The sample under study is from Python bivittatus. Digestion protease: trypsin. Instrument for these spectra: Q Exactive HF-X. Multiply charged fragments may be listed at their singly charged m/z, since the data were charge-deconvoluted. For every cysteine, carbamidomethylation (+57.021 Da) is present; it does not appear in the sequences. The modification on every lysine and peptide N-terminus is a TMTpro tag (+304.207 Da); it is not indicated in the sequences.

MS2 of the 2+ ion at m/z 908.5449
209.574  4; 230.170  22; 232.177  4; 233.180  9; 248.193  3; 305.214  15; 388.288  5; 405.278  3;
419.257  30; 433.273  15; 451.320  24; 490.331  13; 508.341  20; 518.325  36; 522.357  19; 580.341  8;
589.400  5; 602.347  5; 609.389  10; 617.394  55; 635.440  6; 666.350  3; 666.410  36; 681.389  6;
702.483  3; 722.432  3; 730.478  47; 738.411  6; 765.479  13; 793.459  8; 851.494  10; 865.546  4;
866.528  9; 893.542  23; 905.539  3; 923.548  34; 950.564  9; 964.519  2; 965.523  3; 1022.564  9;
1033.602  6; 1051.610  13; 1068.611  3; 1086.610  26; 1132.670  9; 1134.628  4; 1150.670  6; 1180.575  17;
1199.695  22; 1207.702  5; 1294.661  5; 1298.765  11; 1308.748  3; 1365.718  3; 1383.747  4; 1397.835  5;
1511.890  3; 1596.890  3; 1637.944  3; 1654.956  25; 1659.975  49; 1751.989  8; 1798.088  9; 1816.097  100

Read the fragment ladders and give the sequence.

The neutral mass of the precursor (m/z 908.5449, 2+) is 1815.075 Da.

The y ions, taken from the C-terminus, build up from water plus a proton (19.018):
y1 451.320: +432.302 = K(+304.21)
y2 508.341: +57.021 = G
y3 609.389: +101.048 = T
y4 666.410: +57.021 = G
y5 765.479: +99.069 = V
y6 866.528: +101.049 = T
y7 923.548: +57.020 = G
y8 1086.610: +163.062 = Y
y9 1199.695: +113.085 = L/I
y10 1298.765: +99.070 = V
y11 1397.835: +99.070 = V
From the final y ion to the whole peptide (MH+): 418.25 = N with the terminal +304.21

Take a proton (1.007) as the start and read the b series from the N-terminus:
b1 419.257: +418.250 = N with the terminal +304.21
b2 518.325: +99.068 = V
b3 617.394: +99.069 = V
b4 730.478: +113.084 = L/I
b5 893.542: +163.064 = Y
b6 950.564: +57.022 = G
b7 1051.610: +101.046 = T
b8 1150.670: +99.060 = V
b9 1207.702: +57.032 = G
b10 1308.748: +101.046 = T
Remaining mass between the last b ion and MH+ - H2O: 489.32 = a gap that could be G + K(+304.21)

Peptide match NVVLYGTVGTGK; calc. mass 1815.075 Da. The masses do not tell L from I, so that choice is not read from the ladders.

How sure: almost certain
Ions assigned:
- tag ion, 305.214
- b1, 419.257
- y1, 451.320
- a2, 490.331
- y2, 508.341
- b2, 518.325
- a3, 589.400
- y3, 609.389
- b3, 617.394
- y4, 666.410
- a4, 702.483
- b4, 730.478
- y5, 765.479
- a5, 865.546
- y6, 866.528
- b5, 893.542
- y7-H2O, 905.539
- y7, 923.548
- b6, 950.564
- b7-H2O, 1033.602
- b7, 1051.610
- y8-H2O, 1068.611
- y8, 1086.610
- b8-H2O, 1132.670
- b8, 1150.670
- y9, 1199.695
- b9, 1207.702
- y10, 1298.765
- b10, 1308.748
- y11, 1397.835